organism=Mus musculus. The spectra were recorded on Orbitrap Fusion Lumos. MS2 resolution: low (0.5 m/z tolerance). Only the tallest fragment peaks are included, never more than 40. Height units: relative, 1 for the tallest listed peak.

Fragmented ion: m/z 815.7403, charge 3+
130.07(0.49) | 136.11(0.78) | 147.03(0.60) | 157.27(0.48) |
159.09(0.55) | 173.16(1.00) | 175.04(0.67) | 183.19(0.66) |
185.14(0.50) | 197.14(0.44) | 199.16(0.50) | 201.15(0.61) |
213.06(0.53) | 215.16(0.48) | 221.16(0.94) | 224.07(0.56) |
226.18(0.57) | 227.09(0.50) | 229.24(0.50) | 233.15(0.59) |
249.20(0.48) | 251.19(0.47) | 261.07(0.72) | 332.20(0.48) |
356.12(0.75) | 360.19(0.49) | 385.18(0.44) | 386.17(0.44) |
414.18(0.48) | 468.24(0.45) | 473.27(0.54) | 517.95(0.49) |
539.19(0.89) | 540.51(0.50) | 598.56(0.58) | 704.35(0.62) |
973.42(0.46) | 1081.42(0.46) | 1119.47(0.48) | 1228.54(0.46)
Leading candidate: no peptide assigned
Precursor neutral mass: 2444.199 Da